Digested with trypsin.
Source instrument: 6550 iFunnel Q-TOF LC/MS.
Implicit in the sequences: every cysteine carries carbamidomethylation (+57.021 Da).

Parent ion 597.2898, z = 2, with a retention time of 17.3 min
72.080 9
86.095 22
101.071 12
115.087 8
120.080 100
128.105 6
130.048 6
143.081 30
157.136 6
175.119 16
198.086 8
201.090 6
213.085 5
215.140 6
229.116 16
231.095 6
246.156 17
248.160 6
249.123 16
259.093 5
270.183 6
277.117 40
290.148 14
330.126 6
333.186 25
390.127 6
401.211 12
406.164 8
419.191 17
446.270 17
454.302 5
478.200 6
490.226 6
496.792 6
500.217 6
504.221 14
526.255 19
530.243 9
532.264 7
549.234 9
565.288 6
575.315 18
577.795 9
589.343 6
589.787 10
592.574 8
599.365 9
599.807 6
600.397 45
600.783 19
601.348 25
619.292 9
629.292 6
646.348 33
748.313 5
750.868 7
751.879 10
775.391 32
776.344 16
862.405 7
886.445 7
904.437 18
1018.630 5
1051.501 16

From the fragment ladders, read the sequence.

The 2+ precursor at m/z 597.2898 corresponds to a neutral mass of 1192.565 Da.

The y series goes from the C-terminus, and its starting value is water plus a proton (19.018):
y1 175.119: +156.101 = R
y2 246.156: +71.037 = A
y3 333.186: +87.030 = S
y4 446.270: +113.084 = L/I
y5 575.315: +129.045 = E
y6 646.348: +71.033 = A
y7 775.391: +129.043 = E
y8 904.437: +129.046 = E
y9 1051.501: +147.064 = F
Subtracting the last y ion from MH+: 142.07 = perhaps A + A

b series | from N-terminus | start H+ (1.007):
b2 143.081: +142.074 = perhaps A + A
b3 290.148: +147.067 = F
b4 419.191: +129.043 = E
b? 748.313: +329.122 = a gap, not read here

Combined: (142.074 Da)FEEAELSAR. These steps give only the mass of each gap. Read L as L or I.

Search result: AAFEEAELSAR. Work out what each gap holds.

The gap of 142.074 is AA, calculated 142.074.
Peptide mass: 1192.572 Da (calculated).

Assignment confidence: 99%
What each peak is: 175.119 y1+; 246.156 y2+; 333.186 y3+; 446.270 y4+; 575.315 y5+; 646.348 y6+; 775.391 y7+; 904.437 y8+; 1051.501 y9+; 526.255 y9++; 143.081 b2+; 290.148 b3+; 419.191 b4+; 748.313 b7+; 115.087 a2+; 231.095 internal EE-CO; 249.123 internal FE-CO; 259.093 internal EE; 277.117 internal FE; 330.126 internal EEA; 86.095 immonium L/I; 120.080 immonium F